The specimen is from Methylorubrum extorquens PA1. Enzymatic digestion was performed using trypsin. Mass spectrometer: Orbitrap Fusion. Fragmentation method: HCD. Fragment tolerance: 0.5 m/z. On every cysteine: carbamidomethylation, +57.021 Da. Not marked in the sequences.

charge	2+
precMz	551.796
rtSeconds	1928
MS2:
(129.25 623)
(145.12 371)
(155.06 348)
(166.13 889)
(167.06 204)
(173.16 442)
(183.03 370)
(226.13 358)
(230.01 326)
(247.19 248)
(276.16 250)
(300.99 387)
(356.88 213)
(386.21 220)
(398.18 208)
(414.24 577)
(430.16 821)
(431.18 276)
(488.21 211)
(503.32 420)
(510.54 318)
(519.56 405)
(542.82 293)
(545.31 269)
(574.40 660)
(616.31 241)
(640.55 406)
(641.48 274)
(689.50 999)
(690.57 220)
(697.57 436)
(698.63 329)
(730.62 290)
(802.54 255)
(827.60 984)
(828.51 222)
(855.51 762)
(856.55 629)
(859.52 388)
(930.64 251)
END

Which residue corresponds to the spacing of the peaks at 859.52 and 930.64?
The residue mass of alanine (A) is 71.04, which matches the gap of 71.12.

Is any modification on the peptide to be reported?
Modifications to report: none.

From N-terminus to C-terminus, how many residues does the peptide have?
Length: 12 residues.

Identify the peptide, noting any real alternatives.
1. ATAGLDASVAAR [very strong]

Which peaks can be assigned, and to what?
- a2, 145.12
- b2-H2O, 155.06
- b2, 173.16
- b3-H2O, 226.13
- a5, 386.21
- b5, 414.24
- y5, 503.32
- p-H2O(2+), 542.82
- y6, 574.40
- y7, 689.50
- y7+i, 690.57
- y8, 802.54
- y9, 859.52
- y10, 930.64

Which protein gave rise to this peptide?
Uncharacterized protein (KEC54_25905, A0AAX3WGV3), residues 45 to 56 (not unique: other genes encoding it, 2).

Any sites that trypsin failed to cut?
Count: 0.

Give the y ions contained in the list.
y5, y6, y7, y8, y9 and y10.

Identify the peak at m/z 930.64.
m/z 930.64, ion y10, the last 10 residues (AGLDASVAAR), charge 1+.